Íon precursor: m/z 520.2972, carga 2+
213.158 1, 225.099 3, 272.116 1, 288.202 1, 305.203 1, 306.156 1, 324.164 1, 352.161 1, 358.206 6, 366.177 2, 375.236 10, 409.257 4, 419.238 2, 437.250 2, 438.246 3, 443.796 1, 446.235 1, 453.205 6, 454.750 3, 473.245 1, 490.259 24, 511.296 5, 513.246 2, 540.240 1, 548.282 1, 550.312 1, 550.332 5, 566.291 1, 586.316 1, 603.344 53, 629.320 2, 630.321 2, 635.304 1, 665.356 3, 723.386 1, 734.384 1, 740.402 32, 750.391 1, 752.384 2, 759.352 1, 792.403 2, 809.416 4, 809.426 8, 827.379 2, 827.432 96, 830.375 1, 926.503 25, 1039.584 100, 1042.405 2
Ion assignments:
mz,ion
288.202,y2+
375.236,y3+
490.259,y4+
603.344,y5+
740.402,y6+
827.432,y7+
926.503,y8+
213.158,b2+
437.250,b4+
550.332,b5+
665.356,b6+
752.384,b7+
358.206,y3-NH3+
586.316,y5-NH3+
809.426,y7-H2O+
454.750,y8-H2O++
419.238,b4-H2O+
734.384,b7-H2O+
409.257,a4+
511.296,parent-H2O++
1039.584,parent+
225.099,int(SH)
306.156,int(VSH-H2O)
324.164,int(VSH)
366.177,int(HLD)
453.205,int(SHLD)
Top candidate: LVSHLDSIR
Probability: 0.99
Modifications: none
Chemical formula: C45H78N14O14
Error: -2.3 ppm
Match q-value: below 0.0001
Protein: NCAIR mutase (PurE)-related protein-like protein (Amuc_1594, B2ULM7)
Protein's organism: Akkermansia muciniphila
Order taken from the database: I8-R9

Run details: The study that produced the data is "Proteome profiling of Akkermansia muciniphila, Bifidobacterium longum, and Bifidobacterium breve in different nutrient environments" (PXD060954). The biological source of the sample is Akkermansia muciniphila ATCC BAA-835. Conditions of this sample: strain: ATCC BAA-835; treatment: monoculture; medium: BHI base medium; material: cell pellet; time: 24 h. Digest: trypsin. The instrument used was timsTOF Pro.